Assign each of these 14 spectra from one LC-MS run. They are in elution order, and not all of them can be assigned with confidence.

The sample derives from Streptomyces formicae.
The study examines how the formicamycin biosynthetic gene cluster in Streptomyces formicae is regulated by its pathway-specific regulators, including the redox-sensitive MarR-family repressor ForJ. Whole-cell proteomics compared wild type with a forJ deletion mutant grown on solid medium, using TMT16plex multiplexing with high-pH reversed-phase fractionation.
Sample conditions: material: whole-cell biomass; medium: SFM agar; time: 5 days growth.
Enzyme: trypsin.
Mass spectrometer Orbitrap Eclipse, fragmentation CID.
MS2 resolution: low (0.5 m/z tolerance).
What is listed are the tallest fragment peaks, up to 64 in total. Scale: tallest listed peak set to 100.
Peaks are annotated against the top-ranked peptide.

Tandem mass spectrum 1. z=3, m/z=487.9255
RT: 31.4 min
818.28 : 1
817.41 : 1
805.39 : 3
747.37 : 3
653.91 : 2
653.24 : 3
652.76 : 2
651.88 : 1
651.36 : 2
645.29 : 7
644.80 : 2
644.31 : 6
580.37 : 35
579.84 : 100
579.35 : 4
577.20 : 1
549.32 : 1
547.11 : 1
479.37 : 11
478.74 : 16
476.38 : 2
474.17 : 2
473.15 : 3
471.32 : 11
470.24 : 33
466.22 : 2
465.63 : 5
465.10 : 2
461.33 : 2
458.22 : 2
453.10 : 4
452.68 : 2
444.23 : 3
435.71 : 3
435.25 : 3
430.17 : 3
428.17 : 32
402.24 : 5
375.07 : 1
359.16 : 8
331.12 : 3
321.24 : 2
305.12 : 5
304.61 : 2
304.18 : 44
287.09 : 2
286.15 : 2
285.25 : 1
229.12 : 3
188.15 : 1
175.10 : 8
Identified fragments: none made
Hits: no peptide assigned

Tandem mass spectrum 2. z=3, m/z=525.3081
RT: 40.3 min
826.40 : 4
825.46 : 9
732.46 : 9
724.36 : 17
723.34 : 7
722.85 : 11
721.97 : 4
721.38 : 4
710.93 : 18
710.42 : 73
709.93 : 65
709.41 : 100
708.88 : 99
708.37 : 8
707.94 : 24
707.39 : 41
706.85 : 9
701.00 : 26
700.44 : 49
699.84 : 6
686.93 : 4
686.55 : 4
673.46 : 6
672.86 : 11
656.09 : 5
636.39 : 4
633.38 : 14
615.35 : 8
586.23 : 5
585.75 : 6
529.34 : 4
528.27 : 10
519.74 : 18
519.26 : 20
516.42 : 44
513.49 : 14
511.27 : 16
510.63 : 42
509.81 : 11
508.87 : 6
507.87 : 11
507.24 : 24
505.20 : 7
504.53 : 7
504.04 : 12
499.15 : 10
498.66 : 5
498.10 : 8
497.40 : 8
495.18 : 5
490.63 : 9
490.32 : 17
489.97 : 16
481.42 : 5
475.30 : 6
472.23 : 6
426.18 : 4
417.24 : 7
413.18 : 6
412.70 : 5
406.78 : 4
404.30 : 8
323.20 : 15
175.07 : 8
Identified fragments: y1 = 175.07, y5 = 528.27, y12^2+ = 585.75, b1 = 404.30, b2 = 475.30, b4 = 633.38, b5 = 732.46, b6^2+ = 417.24, b11^2+ = 636.39, b12^2+ = 700.44, y5-NH3 = 511.27, b4-H2O = 615.35, y5 isotope = 529.34
Hits:
1. [+304.2071]-VAGTVTGRPGAQR 0.85

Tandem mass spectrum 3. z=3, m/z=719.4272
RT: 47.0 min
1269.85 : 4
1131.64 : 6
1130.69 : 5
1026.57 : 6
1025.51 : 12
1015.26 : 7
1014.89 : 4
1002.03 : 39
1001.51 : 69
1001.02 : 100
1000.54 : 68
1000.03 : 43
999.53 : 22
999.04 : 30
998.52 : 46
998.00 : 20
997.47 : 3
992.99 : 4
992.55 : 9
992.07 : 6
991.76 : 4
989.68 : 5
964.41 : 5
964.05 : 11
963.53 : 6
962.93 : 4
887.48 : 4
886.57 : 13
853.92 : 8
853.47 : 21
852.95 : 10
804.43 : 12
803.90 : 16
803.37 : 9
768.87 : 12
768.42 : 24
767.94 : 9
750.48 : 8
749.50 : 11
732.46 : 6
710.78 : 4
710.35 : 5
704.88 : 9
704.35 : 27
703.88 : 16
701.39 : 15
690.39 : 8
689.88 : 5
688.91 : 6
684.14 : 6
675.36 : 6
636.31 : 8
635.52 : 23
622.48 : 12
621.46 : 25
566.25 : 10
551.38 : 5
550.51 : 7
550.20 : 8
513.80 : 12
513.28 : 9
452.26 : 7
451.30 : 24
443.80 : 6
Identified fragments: none made
Hits: no peptide assigned

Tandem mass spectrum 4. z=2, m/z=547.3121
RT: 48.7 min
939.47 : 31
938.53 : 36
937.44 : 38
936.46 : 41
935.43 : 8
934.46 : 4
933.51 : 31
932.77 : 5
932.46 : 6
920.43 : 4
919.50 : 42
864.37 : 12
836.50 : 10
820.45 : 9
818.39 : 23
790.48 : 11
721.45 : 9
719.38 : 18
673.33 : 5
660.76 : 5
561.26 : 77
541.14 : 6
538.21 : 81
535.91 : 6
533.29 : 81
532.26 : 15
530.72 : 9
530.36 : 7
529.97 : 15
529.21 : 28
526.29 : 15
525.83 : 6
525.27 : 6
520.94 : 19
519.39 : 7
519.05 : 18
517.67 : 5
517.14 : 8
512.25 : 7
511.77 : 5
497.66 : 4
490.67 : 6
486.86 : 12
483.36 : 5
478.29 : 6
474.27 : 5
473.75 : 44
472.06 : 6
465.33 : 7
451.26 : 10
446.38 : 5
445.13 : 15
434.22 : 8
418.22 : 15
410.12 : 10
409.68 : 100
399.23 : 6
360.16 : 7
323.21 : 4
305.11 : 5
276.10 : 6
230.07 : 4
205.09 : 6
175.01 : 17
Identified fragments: y1 = 175.01, y4 = 474.27, y5 = 561.26, b1 = 418.22, b2 = 533.29, b4 = 719.38, b5 = 790.48, b6 = 919.50, prec-H2O^2+ = 538.21, b6 isotope = 920.43
Hits:
1. [+304.2071]-LDSVAER 0.80

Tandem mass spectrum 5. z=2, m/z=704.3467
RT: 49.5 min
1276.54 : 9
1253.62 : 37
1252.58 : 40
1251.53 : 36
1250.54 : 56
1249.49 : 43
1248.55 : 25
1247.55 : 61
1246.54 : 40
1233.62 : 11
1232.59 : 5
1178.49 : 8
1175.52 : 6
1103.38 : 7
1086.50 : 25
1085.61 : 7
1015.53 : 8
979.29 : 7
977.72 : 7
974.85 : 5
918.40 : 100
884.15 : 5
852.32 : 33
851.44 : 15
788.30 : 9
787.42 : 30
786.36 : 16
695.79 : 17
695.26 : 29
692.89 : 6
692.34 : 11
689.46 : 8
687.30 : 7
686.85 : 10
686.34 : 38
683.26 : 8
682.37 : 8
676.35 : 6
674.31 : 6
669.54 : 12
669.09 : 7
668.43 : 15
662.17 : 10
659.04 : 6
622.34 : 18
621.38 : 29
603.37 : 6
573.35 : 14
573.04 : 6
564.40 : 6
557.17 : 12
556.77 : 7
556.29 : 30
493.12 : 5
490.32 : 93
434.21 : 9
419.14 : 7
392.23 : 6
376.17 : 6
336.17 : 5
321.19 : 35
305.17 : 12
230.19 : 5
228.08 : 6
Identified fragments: none made
Hits: unidentified

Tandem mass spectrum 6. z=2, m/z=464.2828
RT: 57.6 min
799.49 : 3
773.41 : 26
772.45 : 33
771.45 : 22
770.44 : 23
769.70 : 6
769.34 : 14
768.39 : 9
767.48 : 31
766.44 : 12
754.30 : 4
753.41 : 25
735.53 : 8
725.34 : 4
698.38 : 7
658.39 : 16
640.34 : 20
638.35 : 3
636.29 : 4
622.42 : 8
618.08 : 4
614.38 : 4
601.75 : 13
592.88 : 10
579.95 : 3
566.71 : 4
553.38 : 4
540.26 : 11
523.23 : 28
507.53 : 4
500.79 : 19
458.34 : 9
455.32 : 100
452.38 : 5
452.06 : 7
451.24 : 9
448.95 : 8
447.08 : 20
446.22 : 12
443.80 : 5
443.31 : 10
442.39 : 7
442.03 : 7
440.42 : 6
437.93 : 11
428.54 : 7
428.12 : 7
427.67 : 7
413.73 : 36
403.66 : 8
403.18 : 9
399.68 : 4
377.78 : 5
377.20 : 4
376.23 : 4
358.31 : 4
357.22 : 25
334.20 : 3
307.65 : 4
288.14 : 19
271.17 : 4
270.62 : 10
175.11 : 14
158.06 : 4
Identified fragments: none made
Hits: not identified

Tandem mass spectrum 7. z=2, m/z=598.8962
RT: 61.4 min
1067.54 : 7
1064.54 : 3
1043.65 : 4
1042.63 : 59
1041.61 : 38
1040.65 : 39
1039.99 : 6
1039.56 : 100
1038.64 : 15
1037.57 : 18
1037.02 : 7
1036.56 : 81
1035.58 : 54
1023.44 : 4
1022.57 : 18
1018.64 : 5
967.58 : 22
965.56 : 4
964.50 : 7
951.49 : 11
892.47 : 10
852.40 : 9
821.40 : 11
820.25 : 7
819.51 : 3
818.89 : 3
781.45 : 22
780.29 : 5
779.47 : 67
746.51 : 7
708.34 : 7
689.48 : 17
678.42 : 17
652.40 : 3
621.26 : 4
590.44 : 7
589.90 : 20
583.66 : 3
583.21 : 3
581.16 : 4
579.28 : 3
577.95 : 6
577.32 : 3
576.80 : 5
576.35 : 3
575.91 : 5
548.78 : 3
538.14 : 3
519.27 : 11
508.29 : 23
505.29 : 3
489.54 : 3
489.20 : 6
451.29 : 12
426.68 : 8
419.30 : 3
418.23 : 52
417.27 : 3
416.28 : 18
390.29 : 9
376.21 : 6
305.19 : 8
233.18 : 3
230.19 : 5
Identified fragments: none made
Hits: unassigned

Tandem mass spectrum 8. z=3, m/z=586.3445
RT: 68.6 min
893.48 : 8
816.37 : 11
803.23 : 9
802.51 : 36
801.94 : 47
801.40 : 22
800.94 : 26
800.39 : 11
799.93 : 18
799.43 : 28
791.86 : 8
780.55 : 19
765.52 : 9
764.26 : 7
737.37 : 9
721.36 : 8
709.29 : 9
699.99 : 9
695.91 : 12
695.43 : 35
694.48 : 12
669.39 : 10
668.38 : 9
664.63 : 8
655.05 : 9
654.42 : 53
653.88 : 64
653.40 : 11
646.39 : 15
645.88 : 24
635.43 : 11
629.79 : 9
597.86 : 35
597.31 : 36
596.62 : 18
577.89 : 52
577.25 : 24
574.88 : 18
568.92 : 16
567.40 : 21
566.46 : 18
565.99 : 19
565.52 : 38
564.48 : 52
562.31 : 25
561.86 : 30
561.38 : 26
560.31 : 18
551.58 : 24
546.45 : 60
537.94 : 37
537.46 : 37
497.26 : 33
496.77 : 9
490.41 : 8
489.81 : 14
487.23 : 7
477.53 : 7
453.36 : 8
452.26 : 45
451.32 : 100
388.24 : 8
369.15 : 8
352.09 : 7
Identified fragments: none made
Hits: no peptide assigned

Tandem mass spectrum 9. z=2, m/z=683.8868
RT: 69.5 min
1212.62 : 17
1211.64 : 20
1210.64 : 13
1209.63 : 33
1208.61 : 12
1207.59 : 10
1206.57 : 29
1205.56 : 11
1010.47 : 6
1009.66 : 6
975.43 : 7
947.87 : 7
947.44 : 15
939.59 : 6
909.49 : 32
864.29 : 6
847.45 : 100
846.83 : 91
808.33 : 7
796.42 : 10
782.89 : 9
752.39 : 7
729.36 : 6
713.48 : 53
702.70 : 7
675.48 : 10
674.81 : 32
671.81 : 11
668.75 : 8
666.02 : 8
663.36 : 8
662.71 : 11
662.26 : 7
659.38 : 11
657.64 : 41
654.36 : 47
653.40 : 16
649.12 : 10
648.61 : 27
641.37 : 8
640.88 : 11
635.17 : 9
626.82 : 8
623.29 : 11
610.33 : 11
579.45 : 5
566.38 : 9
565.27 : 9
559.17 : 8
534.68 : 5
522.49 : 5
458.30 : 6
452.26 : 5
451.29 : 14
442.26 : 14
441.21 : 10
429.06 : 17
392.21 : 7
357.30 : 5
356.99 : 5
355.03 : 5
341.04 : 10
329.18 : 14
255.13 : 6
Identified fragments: y4 = 458.30, y7 = 713.48, y7^2+ = 357.30, y9 = 975.43, b1 = 392.21, b3 = 654.36, b5 = 796.42, b6 = 909.49, y4-NH3 = 441.21, prec-H2O^2+ = 674.81
Hits:
1. [+304.2071]-SFDAALPSVR 0.35

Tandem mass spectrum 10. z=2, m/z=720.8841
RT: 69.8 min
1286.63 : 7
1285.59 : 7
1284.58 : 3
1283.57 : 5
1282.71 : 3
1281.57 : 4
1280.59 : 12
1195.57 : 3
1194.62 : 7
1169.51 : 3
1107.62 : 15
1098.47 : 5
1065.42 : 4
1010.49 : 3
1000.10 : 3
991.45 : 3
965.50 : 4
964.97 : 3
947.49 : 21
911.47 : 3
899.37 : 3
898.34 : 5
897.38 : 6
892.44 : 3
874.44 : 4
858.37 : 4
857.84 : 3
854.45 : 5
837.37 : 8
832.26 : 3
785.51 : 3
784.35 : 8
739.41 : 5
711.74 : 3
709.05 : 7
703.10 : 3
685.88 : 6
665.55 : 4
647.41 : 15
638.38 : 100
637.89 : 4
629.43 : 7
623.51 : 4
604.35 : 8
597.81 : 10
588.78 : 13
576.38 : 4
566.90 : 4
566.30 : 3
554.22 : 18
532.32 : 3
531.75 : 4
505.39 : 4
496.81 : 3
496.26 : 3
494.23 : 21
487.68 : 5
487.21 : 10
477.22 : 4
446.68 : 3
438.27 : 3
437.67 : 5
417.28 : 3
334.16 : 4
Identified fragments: y4 = 494.23, y7 = 837.37, y9 = 1065.42, b3 = 604.35, b6 = 947.49, a3 = 576.38
Hits:
1. [+304.2071]-ALDEVDFTAR 0.60

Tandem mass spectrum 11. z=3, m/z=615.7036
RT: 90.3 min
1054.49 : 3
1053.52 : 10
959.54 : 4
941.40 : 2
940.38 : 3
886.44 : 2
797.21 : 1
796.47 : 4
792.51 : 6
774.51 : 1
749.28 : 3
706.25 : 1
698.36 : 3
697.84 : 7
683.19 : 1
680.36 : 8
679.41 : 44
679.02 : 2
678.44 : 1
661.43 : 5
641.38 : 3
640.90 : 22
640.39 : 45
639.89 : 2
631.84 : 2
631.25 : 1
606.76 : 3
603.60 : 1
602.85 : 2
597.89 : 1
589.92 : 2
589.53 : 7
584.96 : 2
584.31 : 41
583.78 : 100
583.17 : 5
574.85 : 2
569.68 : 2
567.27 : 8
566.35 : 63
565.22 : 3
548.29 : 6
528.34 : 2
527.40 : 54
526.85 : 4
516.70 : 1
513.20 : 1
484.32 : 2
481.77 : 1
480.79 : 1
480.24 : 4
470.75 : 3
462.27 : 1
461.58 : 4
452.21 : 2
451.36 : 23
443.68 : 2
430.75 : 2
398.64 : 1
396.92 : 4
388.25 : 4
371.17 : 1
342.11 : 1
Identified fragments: none made
Hits: no peptide assigned

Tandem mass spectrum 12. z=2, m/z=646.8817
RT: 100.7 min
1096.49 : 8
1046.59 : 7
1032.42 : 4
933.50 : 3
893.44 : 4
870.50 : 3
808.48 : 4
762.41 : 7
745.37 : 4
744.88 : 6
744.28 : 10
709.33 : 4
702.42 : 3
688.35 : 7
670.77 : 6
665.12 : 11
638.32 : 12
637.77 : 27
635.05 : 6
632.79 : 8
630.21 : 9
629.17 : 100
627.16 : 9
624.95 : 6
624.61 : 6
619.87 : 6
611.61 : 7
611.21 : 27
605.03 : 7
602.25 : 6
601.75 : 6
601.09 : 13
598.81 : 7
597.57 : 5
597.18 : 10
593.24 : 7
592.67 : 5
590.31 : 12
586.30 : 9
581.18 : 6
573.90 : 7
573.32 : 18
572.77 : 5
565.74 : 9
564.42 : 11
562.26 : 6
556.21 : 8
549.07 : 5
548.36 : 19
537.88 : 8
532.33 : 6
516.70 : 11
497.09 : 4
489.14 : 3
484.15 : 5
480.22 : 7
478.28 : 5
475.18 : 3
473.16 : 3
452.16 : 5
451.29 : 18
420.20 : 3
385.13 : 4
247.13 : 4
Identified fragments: none made
Hits: unidentified

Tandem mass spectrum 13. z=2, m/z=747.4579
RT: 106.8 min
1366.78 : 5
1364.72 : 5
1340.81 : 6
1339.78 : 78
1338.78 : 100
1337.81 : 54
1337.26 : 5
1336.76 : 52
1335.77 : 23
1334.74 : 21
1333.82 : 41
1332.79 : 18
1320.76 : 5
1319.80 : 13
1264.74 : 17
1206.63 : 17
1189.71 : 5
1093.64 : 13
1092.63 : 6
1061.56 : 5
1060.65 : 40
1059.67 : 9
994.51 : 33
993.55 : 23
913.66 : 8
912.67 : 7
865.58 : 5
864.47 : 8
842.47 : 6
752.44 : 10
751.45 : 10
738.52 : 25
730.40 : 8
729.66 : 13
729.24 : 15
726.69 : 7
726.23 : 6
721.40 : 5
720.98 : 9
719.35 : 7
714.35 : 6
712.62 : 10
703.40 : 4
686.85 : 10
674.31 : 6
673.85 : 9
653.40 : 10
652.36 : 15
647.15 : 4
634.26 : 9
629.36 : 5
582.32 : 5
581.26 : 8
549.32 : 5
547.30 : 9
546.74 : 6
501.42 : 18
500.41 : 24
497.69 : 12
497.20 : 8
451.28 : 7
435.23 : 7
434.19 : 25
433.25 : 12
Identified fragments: none made
Hits: unassigned

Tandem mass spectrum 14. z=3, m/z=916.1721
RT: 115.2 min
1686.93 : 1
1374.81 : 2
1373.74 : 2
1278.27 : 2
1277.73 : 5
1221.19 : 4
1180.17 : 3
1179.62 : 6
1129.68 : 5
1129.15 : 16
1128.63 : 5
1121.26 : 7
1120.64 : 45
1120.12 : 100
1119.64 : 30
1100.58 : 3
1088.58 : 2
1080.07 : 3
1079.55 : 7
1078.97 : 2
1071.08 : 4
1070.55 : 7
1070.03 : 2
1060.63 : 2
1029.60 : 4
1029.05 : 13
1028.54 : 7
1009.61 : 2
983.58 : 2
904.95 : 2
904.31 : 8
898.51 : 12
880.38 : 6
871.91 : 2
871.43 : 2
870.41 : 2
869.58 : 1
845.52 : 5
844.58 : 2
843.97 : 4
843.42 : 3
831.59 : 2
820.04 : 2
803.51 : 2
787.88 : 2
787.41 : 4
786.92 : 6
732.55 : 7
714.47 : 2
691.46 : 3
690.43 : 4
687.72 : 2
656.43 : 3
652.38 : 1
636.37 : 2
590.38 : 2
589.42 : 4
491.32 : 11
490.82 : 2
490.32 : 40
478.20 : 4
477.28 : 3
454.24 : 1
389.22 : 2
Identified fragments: none made
Hits: unknown